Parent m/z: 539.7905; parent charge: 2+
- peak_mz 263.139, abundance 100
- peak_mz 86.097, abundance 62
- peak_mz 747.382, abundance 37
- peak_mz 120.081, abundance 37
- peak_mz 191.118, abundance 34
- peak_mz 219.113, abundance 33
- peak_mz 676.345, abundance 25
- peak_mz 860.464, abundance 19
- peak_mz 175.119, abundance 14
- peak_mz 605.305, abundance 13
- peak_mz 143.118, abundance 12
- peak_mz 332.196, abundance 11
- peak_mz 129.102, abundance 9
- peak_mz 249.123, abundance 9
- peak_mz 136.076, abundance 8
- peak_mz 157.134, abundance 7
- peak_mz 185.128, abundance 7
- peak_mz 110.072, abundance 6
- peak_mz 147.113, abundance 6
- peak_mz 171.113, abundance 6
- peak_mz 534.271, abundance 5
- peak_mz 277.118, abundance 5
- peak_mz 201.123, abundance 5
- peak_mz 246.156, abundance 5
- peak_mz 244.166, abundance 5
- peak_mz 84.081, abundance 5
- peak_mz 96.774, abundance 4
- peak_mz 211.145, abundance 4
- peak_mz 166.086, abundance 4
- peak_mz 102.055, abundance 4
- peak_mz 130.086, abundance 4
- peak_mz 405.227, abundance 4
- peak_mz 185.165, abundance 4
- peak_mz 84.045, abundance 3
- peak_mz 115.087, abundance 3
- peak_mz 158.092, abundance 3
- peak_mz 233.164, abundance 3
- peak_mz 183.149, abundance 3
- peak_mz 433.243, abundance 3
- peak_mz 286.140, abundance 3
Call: AFIAAAEVMR - secure
Modifications: none; Precursor error: +2.2 ppm; Explained intensity: 60%; Bond coverage: 7 of 9; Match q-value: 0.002; Residues the ladder does not order: A1-F2, V8-M9
Peak assignments: 84.045 (imm. E-H2O) | 86.097 (imm. L/I) | 102.055 (imm. E) | 120.081 (imm. F) | 157.134 (int(IA-CO)) | 158.092 (y1-NH3) | 175.119 (y1) | 185.128 (int(IA)) | 191.118 (a2) | 219.113 (b2) | 332.196 (b3) | 405.227 (y3) | 534.271 (y4) | 605.305 (y5) | 676.345 (y6) | 747.382 (y7) | 860.464 (y8)

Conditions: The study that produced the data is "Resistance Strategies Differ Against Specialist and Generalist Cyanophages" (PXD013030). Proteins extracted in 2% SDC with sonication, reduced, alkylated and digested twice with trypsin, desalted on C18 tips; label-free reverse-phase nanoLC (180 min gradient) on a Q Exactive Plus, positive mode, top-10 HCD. enzyme=trypsin. Fragmentation used: HCD.